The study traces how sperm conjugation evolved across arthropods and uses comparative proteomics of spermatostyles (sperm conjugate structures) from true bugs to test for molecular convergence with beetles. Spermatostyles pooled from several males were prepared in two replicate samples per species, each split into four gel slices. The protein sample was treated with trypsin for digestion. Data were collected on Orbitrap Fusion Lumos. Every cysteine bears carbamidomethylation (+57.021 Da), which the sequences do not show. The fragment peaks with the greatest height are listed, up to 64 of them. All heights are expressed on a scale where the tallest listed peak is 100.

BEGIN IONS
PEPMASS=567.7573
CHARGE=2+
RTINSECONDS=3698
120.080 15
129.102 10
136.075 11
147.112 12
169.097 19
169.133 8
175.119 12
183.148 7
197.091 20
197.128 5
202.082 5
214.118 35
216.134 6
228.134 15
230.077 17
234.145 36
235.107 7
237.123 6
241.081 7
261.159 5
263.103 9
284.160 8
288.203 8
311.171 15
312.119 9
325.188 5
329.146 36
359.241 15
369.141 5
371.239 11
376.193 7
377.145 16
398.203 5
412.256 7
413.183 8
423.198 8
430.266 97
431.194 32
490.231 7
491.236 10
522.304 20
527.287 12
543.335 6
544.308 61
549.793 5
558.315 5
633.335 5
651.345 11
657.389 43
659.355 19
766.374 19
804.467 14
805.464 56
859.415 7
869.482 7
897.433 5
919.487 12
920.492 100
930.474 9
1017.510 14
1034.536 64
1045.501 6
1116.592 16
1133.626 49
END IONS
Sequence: (pyro)-QEQDEYALR, 90%
Mods: cyclisation to pyroglutamate on the N-terminus
Monoisotopic mass: 1133.4989 Da
Share of listed intensity explained: 10%
Cleavages seen: 7 of 8
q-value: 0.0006
Ion assignments:
y4 522.30
y6 766.37
y3 359.24
y1 175.12
y5 651.35
Y immonium 136.08
y2 288.20
b2 241.08
b3 369.14
y5-H2O 633.34
Looks chimeric with: VNDFINPVSK/2 at m/z 566.80, with y1 147.11, b2 214.12, y2 234.15, b3 329.15, y4 430.27, y5 544.31, y6 657.39, y7 804.47, y8 919.49